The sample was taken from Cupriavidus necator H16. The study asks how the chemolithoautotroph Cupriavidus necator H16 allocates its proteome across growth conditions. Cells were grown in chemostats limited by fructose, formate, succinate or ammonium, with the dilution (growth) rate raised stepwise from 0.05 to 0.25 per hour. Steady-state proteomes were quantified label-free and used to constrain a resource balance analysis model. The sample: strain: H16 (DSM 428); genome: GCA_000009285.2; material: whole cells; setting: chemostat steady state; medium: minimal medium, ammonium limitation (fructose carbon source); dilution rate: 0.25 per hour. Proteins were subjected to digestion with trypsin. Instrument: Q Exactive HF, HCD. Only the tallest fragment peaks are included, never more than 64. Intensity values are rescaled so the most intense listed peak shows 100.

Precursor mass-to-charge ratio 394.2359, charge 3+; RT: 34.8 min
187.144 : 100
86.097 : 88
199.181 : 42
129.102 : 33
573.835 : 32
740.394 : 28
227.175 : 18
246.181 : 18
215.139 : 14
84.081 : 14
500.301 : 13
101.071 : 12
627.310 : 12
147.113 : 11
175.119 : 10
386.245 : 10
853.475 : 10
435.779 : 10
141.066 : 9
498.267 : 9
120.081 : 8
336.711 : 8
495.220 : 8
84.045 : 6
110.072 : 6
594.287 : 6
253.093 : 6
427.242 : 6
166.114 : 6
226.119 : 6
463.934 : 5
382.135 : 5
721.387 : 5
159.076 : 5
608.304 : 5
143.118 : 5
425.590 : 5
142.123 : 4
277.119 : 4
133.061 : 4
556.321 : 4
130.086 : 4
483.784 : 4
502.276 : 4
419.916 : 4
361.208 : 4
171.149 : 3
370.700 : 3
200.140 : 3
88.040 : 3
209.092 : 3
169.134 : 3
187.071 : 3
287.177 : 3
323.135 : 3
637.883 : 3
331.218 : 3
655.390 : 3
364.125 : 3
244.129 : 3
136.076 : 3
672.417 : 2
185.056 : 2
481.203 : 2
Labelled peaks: 147.11 y1 +K, 246.18 y2 +V, 361.21 y3 +D, 498.27 y4 +H, 627.31 y5 +E, 740.39 y6 +I, 370.70 y6 2+, 853.48 y7 +L, 427.24 y7 2+, 483.78 y8 2+ +L, 215.14 b2 +TI, 129.10 y1-H2O, 130.09 y1-NH3, 187.14 a2, 199.18 internal-IL-CO, 227.18 internal-IL, 253.09 internal-HD, 364.13 internal-EHD-H2O, 382.14 internal-EHD, 481.20 internal-EHDV, 495.22 internal-IEHD, 84.05 Imm-E-H2O, 84.08 Imm-K-NH3, 86.10 Imm-L/I, 88.04 Imm-D, 110.07 Imm-H
Interpretation: TILLIEHDVK (0.99)
Formula: C54H93N13O16; Monoisotopic mass: 1179.6863 Da; Precursor mass error: -0.4 ppm; Intensity explained: 67%; Cleavages seen: 8 of 9; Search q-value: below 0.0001; Organism: Cupriavidus necator; Measured neutral mass: 1179.686 Da